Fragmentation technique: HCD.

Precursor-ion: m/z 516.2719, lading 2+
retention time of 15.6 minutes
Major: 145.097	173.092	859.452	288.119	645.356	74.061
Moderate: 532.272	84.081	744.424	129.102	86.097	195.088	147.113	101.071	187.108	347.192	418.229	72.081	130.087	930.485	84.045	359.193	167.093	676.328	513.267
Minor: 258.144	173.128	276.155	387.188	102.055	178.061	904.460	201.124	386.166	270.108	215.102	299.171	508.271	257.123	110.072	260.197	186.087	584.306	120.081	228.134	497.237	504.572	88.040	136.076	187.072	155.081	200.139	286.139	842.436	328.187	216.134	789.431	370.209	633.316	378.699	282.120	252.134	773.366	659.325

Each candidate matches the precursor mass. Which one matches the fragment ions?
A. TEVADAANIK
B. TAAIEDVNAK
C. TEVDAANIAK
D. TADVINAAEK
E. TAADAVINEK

Choose D, TADVINAAEK. Matched b and y ions per candidate: 3 for A, 4 for B, 2 for C, 12 for D and 5 for E.

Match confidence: near certain, 99%
Ion assignments:
147.113	y1
276.155	y2
347.192	y3
418.229	y4
532.272	y5
645.356	y6
744.424	y7
859.452	y8
930.485	y9
173.092	b2
288.119	b3
387.188	b4
129.102	y1-18
130.087	y1-17
258.144	y2-18
155.081	b2-18
270.108	b3-18
74.061	a1
145.097	a2
359.193	a4
186.087	int. NA
187.072	int. AD
187.108	int. DV-28
200.139	int. IN-28
215.102	int. DV
228.134	int. IN
257.123	int. NAA
286.139	int. ADV
299.171	int. INA
328.187	int. DVI
370.209	int. INAA
386.166	int. NAAE
72.081	immonium V
84.045	immonium E-18
84.081	immonium K-17
86.097	immonium L/I
88.040	immonium D
102.055	immonium E